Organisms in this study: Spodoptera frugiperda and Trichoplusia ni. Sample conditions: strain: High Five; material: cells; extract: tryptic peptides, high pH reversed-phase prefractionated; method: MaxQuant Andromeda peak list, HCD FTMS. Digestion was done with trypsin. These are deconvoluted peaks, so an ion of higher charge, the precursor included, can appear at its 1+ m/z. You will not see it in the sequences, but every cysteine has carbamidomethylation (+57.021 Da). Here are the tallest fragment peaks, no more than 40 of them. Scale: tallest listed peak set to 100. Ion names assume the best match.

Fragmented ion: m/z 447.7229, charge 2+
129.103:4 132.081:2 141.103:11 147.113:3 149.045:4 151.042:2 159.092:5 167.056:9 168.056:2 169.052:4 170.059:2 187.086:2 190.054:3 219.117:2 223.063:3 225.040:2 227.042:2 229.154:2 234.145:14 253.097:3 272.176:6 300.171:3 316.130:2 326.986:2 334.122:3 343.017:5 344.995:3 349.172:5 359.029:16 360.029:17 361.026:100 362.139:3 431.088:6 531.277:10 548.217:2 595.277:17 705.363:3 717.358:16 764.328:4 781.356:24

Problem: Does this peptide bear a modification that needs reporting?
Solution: Yes, specifically oxidation on M3.

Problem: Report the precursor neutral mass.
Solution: Mass (neutral) 893.431 Da, computed as (m/z − 1.00728) × 2.

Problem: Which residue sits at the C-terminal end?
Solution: Lysine, written K.

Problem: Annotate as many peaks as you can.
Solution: y1 +K 147.113 | y2 +S 234.145 | y3 +D 349.172 | y5 +M[Oxidation]V 595.277 | y6 +W 781.356 | b2 +IW 300.171 | y1-H2O 129.103 | y5-CH4SO 531.277 | y6-CH4SO 717.358 | y6-NH3 764.328 | a2 272.176 | int M[Oxidation]VD 362.139 | int WM[Oxidation]VD 548.217 | Imm-W 159.092

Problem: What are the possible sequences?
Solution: IWM[Oxidation]VDSK (secure)